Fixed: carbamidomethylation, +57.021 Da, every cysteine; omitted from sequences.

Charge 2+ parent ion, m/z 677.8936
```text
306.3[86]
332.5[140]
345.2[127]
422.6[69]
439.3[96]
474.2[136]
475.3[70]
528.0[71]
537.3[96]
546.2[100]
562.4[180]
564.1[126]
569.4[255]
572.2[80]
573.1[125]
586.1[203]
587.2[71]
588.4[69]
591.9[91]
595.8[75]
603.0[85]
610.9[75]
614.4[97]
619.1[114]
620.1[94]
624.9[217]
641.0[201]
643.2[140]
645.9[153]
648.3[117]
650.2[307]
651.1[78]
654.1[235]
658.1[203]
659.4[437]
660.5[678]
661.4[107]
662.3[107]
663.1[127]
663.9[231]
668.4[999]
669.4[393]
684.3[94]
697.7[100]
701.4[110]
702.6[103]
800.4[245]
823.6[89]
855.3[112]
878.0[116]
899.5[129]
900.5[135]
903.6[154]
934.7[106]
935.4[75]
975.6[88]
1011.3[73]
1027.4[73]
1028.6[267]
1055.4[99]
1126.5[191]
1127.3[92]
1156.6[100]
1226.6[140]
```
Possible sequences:
  KAQQVVQVEAVR [0.99]
Theoretical neutral mass: 1353.7728 Da
Precursor mass error: -0.1 ppm
Explained intensity: 11%
Cleavages seen: 7 of 11
Residues whose order the peaks leave open: A2-Q3, Q7-V8, A10-R12
Fragment ions: y7 (800.4) | y11 (1226.6) | y4 (474.2) | y8 (899.5) | y3 (345.2) | y6 (701.4) | b5-H2O (537.3) | y6-NH3 (684.3) | y9 (1027.4)

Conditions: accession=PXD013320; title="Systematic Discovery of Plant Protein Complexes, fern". Species of origin: Ceratopteris richardii. Conditions of this sample: run type: fraction series; material: frond extract; extract: native extract, size exclusion chromatography. Digestion protease: trypsin. Instrument | Orbitrap Fusion. Low-resolution MS/MS; allow 0.5 m/z on fragment masses.